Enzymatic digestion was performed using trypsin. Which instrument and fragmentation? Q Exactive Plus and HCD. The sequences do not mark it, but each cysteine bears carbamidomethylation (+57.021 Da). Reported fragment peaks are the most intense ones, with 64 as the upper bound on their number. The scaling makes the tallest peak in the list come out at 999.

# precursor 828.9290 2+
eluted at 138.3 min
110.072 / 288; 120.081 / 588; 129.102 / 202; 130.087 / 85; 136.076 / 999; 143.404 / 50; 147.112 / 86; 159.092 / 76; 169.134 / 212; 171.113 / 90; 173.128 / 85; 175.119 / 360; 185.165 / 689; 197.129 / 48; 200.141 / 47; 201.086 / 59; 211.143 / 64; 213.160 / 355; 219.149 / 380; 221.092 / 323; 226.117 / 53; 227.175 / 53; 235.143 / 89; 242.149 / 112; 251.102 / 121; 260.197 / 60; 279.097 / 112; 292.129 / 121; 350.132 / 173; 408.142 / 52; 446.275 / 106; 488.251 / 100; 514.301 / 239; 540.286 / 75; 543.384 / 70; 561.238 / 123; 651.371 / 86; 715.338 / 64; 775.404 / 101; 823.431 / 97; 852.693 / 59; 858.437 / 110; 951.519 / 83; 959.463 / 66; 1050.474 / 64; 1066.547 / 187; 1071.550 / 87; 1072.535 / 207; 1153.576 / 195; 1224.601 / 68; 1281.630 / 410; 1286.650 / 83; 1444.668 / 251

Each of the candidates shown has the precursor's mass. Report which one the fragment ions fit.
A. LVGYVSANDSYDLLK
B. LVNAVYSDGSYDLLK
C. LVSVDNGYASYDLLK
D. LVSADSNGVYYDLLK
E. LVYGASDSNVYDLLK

Final answer: E, LVYGASDSNVYDLLK. Matched b and y ions stand at 6 for A, 5 for B, 5 for C, 6 for D and 9 for E.

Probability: 99%
Assigned peaks: 147.11 = y1 | 260.20 = y2 | 651.37 = y5 | 951.52 = y8 | 1066.55 = y9 | 1153.58 = y10 | 1224.60 = y11 | 1281.63 = y12 | 213.16 = b2 | 129.10 = y1-18 | 130.09 = y1-17 | 185.17 = a2 | 292.13 = int(YGA) | 136.08 = immonium Y